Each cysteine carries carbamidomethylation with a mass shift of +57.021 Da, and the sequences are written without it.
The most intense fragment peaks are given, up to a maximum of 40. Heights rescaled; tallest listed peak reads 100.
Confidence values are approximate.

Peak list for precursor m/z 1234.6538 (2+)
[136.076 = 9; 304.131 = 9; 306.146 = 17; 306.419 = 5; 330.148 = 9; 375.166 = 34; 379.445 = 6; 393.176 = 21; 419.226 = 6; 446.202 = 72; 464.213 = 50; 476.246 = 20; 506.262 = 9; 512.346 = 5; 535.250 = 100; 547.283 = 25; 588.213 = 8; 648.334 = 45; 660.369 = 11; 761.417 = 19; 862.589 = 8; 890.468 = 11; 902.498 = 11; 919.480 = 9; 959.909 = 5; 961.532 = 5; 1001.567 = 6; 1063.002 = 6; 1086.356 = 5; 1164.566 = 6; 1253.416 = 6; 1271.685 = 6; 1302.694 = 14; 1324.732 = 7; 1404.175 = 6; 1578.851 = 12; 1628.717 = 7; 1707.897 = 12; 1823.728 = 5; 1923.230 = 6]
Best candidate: [Carbamyl]-VYSAAILEYLTAEVLELAGNASK
How sure: near certain, 99%
Chemical formula: C111H178N26O37 | Error: +3.4 ppm | Precursor neutral mass: 2467.293 Da
Identified fragments: Imm-Y (136.076) | b2+ (306.146) | b3-H2O+ (375.166) | b3+ (393.176) | y4+ (419.226) | b4-H2O+ (446.202) | b4+ (464.213) | y5+ (476.246) | b5+ (535.250) | y6+ (547.283) | b6+ (648.334) | y7+ (660.369) | b7+ (761.417) | b8+ (890.468) | y9+ (902.498) | y10+ (1001.567) | y13+ (1302.694) | y15+ (1578.851) | y16+ (1707.897)

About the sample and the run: Species of origin: Homo sapiens. Conditions of this sample: clinical group: histologically normal; time: fetal; material: ovary; extract: basic reversed-phase peptide fractionation; method: basic reversed-phase fractionation, LTQ Orbitrap Elite; fraction: 04. Which fragmentation method? HCD.